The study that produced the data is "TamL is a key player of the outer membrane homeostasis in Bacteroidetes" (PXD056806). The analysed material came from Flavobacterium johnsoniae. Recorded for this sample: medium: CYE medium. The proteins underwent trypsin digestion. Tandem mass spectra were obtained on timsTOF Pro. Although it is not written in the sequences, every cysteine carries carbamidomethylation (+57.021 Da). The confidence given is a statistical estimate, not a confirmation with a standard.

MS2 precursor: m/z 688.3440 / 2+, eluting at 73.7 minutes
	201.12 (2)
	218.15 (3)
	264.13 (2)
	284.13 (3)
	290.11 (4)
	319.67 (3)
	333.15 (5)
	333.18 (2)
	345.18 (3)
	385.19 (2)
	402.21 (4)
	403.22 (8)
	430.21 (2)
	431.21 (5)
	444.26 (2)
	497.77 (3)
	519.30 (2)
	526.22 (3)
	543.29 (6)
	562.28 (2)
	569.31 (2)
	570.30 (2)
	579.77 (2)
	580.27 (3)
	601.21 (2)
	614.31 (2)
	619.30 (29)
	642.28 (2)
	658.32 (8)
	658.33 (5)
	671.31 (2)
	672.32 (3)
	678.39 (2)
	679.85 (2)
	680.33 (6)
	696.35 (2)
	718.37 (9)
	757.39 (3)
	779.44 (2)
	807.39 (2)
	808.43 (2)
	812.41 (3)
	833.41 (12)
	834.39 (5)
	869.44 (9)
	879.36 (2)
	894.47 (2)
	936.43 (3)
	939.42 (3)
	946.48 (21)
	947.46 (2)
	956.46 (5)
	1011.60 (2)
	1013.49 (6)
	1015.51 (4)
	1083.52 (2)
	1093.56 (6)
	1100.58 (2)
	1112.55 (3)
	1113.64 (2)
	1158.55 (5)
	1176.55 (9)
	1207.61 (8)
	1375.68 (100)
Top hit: PANFLDVGGTADAK (99%)
Modified residues: none | Elemental formula: C60H94N16O21 | Mass error: -3.3 ppm | Bond coverage: 9 of 13 | Organism: Flavobacterium johnsoniae | Order not fixed by the main ion series: P1-A2, G9-A11, A13-K14
Explained peaks: 201.12 = y2-NH3; 218.15 = y2; 333.15 = internal-ANF; 333.18 = y3; 402.21 = a4; 430.21 = b4; 543.29 = b5; 562.28 = y6; 619.30 = y7; 658.32 = b6; 679.85 = parent-NH3 2+; 718.37 = y8; 757.39 = b7; 833.41 = y9; 946.48 = y10; 1093.56 = y11; 1158.55 = b12; 1207.61 = y12; 1375.68 = parent